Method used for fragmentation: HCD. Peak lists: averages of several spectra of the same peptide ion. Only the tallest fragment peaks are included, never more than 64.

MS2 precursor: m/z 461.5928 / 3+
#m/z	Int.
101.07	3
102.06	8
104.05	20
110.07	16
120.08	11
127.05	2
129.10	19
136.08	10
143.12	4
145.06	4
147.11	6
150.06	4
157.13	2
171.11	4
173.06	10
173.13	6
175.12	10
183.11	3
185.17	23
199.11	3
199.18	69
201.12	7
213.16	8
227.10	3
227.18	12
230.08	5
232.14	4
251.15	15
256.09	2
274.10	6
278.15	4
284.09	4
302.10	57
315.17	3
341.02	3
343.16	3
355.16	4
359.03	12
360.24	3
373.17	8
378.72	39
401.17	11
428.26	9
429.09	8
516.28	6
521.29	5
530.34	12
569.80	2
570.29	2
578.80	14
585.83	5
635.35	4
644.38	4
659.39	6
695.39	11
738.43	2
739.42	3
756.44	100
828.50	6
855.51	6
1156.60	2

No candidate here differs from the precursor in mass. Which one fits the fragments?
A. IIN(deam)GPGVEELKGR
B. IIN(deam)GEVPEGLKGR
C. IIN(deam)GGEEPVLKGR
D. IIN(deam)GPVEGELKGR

B fits best. Number of matched b and y ions: 8 for A, 14 for B, 8 for C and 9 for D.

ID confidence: very strong
Fragment ions: 175.12 y(1), 232.14 y(2), 360.24 y(3), 530.34 y(5), 659.39 y(6), 756.44 y(7), 378.72 y(7)^2, 855.51 y(8), 428.26 y(8)^2, 521.29 y(10)^2, 1156.60 y(11), 578.80 y(11)^2, 635.35 y(12)^2, 227.18 b(2), 738.43 y(7)-18, 739.42 y(7)-17, 569.80 y(11)-18^2, 570.29 y(11)-17^2, 199.18 a(2), 143.12 int(GL-28), 145.06 int(N(deam)G-28), 171.11 int(GL), 173.06 int(N(deam)G), 199.11 int(PE-28), 227.10 int(PE), 284.09 int(N(deam)GE-18), 302.10 int(N(deam)GE), 401.17 int(N(deam)GEV), 102.06 Imm-E